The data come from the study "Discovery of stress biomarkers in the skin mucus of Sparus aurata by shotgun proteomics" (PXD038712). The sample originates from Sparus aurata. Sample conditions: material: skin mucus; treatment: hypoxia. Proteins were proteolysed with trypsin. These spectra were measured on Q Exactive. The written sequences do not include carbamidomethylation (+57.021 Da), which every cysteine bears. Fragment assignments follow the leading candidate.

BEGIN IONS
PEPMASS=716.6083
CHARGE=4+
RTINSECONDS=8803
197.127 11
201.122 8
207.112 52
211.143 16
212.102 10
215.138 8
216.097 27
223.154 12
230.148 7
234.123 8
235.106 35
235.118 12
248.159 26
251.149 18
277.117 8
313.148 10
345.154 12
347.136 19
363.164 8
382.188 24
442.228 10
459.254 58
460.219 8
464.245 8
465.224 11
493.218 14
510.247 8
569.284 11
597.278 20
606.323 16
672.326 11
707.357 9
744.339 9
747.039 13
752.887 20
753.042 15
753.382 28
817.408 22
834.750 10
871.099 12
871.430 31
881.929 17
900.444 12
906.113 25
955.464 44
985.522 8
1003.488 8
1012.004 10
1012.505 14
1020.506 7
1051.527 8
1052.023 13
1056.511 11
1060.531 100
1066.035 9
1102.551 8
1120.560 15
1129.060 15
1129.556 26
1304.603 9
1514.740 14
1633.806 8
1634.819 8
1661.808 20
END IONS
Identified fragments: y(2) +TK = 248.159 | y(4) +PN = 459.254 | y(5) +F = 606.323 | y(8) +REE = 1020.506 | y(13)^2+ = 752.887 | y(14) +E = 1633.806 | y(14)^2+ = 817.408 | y(15)^2+ +E = 881.929 | y(16)^2+ +F = 955.464 | y(17)^2+ +I = 1012.004 | y(18)^2+ +P = 1060.531 | y(18)^3+ = 707.357 | y(19)^2+ +H = 1129.060 | y(19)^3+ = 753.042 | y(23)^3+ = 906.113 | b(2) +FS = 235.106 | b(3) +Q = 363.164 | b(6) +MLH = 744.339 | y(2)-H2O = 230.148 | y(4)-NH3 = 442.228 | y(8)-NH3 = 1003.488 | y(9)-NH3 = 1102.551 | y(18)-H2O^2+ = 1051.527 | y(18)-NH3^2+ = 1052.023 | b(3)-H2O = 345.154 | b(18)-NH3^2+ = 1056.511 | a(2) = 207.112 | int. PI = 211.143 | int. PN = 212.102 | int. SQ = 216.097 | int. LH-CO = 223.154 | int. HP = 235.118 | int. LH = 251.149 | int. FE = 277.117 | int. PNT = 313.148 | int. SQM = 347.136 | int. MLH = 382.188 | int. SQML = 460.219 | int. QMLH = 510.247 | y(19)^3+ 13C = 753.382 | y(17)^2+ 13C = 1012.505 | y(19)^2+ 13C = 1129.556 | y(14) 13C = 1634.819
Rank 1: FSQMLHPIFEEASNIVREEFPNTK (firm, 99%)
Modified residues: none
Elemental formula: C129H195N33O39S
Calculated mass: 2862.4011 Da
Backbone bonds with an ion: 14 of 23
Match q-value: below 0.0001
Protein's organism: Sparus aurata
Observed mass: 2862.404 Da
Order not shown by the fragments: M4-L5, A12-V16, R17-E19, P21-N22, T23-K24